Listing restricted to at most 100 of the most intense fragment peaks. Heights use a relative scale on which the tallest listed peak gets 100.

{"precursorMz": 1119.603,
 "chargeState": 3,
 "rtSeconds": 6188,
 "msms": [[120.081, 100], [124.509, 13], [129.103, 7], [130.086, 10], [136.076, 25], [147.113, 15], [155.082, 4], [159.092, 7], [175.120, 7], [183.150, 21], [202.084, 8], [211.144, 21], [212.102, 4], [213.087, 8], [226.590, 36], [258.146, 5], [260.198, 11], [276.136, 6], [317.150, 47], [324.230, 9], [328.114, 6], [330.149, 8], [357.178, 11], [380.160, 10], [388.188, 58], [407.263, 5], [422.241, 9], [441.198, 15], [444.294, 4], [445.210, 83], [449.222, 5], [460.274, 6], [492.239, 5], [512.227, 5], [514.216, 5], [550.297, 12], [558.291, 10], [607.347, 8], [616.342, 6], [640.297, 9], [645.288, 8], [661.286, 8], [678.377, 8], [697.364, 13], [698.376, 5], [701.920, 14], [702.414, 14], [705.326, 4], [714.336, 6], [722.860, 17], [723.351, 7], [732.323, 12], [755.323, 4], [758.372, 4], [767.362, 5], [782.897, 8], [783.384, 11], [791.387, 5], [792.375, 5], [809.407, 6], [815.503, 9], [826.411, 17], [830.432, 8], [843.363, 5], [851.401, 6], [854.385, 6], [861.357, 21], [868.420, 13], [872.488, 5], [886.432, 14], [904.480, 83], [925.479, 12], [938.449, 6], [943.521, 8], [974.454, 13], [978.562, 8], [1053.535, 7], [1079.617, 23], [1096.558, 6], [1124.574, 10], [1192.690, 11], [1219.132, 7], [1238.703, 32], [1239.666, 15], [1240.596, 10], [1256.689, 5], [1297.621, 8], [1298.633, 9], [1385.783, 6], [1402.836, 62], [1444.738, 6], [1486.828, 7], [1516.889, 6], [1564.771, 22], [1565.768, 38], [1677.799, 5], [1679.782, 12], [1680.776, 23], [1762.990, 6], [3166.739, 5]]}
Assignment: NSSGPLGTATPISNFYSFLPLLTYNQISLIK 0.90
Modifications: none | Calculated monoisotopic mass: 3355.7704 Da | Explained intensity: 28% | Backbone bonds with an ion: 12 of 30 | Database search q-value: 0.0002 | Source protein: DNA-directed RNA polymerase subunit beta'' (rpoC2, P56764) | Location: 970-1000 | Measured neutral mass: 3355.787 Da
Fragment annotation: 120.081 Imm-F | 129.103 y1-H2O | 130.086 y1-NH3 | 136.076 Imm-Y | 147.113 y1 | 202.084 b2 | 260.198 y2 | 324.230 LPL internal | 701.920 y12 2+ | 714.336 b8 | 767.362 b9-H2O | 815.503 y7 | 868.420 b10-H2O | 886.432 b10 | 978.562 y8 | 1079.617 y9 | 1096.558 b12 | 1192.690 y10 | 1297.621 b14 | 1298.633 b14 iso1 | 1385.783 y12-NH3 | 1402.836 y12 | 1677.799 b17-NH3

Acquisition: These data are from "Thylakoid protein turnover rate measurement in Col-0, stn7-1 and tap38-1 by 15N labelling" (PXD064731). The origin of the sample is Arabidopsis thaliana. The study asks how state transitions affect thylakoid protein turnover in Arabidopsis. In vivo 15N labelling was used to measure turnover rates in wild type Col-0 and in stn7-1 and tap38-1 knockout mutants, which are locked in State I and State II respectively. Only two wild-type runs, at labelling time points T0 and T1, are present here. Proteins were proteolysed with trypsin. MS2 spectra: HCD, acquired on Orbitrap Exploris 240.